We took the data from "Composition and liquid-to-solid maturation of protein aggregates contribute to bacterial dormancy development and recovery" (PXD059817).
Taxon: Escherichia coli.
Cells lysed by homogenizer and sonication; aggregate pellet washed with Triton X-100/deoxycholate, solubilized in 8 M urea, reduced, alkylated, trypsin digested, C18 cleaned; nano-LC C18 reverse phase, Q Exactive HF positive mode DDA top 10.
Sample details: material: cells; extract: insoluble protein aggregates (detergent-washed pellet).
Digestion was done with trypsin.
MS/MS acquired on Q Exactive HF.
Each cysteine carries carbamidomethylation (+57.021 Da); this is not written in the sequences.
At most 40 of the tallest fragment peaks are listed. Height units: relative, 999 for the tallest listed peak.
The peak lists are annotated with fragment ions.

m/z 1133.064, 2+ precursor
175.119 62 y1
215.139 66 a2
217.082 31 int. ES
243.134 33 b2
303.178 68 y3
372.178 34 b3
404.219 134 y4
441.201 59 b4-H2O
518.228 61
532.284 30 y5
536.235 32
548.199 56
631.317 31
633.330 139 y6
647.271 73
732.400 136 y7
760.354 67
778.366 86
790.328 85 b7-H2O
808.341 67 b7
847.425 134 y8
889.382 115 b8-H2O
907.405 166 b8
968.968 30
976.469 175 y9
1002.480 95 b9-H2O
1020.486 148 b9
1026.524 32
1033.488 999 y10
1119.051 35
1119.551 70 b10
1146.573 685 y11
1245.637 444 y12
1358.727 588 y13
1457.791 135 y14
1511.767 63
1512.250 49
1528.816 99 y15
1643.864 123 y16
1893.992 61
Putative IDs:
1. EIESYDAVLVLGEDVTQTGAR, 99%
Chemical formula: C97H157N25O37 | Theoretical neutral mass: 2264.1172 Da | Cleavages seen: 17 of 20 | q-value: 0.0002 | Protein match: NADH-quinone oxidoreductase subunit G (nuoG, Q8XCX2) | Position in protein: 368-388 | Order not shown by the fragments: E1-I2, S4-Y5, G19-A20